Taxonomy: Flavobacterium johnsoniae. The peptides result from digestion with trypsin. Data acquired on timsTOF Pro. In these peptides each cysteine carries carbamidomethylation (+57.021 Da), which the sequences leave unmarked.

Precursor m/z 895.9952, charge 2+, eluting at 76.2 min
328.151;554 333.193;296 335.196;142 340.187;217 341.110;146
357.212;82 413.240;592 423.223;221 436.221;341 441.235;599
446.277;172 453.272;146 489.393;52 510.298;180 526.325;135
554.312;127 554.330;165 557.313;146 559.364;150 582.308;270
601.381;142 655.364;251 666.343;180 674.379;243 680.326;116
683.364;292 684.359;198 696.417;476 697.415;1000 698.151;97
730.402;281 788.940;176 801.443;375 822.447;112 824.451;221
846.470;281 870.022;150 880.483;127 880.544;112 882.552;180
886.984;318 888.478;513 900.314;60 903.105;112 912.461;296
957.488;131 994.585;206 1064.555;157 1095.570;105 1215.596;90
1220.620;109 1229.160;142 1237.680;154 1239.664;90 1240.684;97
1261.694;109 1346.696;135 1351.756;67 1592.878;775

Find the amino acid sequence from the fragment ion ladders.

Converting the precursor at m/z 895.9952 (2+) to neutral mass gives 1789.976 Da.

Starting from water plus a proton (19.018), the y series reads from the C-terminus:
y2 333.193: +314.175 = a gap that fits K + W (order open)
y3 446.277: +113.084 = L/I
y4 559.364: +113.087 = L/I
y5 696.417: +137.053 = H
y7 880.544: +184.127 = a gap that fits A + L/I (order open)
y8 994.585: +114.041 = N
y10 1237.680: +243.095 = a gap that fits D + Q, or E + N, or G + W (order open)
y ion 1592.878: +355.198 = an unresolved gap
The whole peptide (MH+) lies 198.11 above the last y ion, matching a gap that fits P + T (order open)

b ions, from the N-terminus, starting at a proton (1.007):
b ion 328.151: +327.144 = an unresolved gap
b ion 441.235: +113.084 = L/I
b ion 554.312: +113.077 = L/I
b ion 683.364: +129.052 = E
b ion 1095.570: +412.206 = an unresolved gap

b 328.151 plus y 1592.878 differs from the neutral mass plus two protons by 129.04 = E
b 683.364 plus y 994.585 differs from the neutral mass plus two protons by 114.04 = N

These steps get as far as [198.11]ELLENN[184.127]HLL[314.175], leaving the gaps open. L stands for leucine or isoleucine, which have the same mass.

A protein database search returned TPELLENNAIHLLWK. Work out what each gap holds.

Gap 198.11 -> TP (198.100)
Gap 184.127 -> AI (184.121)
Gap 314.175 -> WK (314.174)
Peptide mass: 1789.973 Da (calculated).

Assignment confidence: 0.99
Fragment matches: 328.15 is b3, 333.19 is y2, 340.19 is int(PEL), 413.24 is a4, 423.22 is b4-H2O, 441.24 is b4, 446.28 is y3, 453.27 is int(PELL), 526.33 is a5, 554.31 is b5, 559.36 is y4, 655.36 is a6, 683.36 is b6, 696.42 is y5, 880.54 is y7, 886.98 is parent-H2O 2+, 994.59 is y8, 1095.57 is b10, 1215.60 is b11-NH3, 1237.68 is y10, 1592.88 is y13